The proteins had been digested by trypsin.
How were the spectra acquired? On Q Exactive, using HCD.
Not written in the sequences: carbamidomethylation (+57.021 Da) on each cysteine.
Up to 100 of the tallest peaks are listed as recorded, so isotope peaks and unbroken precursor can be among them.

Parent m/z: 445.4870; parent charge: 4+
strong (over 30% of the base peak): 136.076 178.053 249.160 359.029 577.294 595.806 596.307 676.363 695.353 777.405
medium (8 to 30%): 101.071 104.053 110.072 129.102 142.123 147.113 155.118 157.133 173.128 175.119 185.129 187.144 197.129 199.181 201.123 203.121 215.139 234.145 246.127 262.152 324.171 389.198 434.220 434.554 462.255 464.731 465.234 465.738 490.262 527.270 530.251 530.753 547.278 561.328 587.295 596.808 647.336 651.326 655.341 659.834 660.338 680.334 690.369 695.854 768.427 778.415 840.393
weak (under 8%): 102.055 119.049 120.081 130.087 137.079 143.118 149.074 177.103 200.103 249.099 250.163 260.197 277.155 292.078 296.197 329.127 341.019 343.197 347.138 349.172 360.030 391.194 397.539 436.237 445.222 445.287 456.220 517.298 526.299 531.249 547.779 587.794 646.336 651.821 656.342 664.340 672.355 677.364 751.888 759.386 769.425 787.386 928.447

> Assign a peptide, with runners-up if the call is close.
YLLAQPPRPTDSQHR
ID confidence: 99%
Other possibilities: -

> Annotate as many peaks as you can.
101.07,Q immonium
110.07,H immonium
136.08,Y immonium
137.08,Y immonium+i
175.12,y1
249.16,a2
250.16,a2+i
277.16,b2
397.54,y10^3
527.27,y4
547.28,y9^2
547.78,y9^2+i
587.30,y10-17^2
587.79,y10-17^2+i
595.81,y10^2
596.31,y10^2+i
596.81,y10^2+2i
651.33,y11-17^2
659.83,y11^2
660.34,y11^2+i
664.34,internal PPRPTD
695.35,y12^2
695.85,y12^2+i
751.89,y13^2
840.39,y7
Probable second peptide in the scan: ITVSVESR, charge 2, m/z 445.75; its peaks: b2 215.14, y2 262.15, y3 391.19, y4 490.26, y5 577.29, y6 676.36, y7 777.41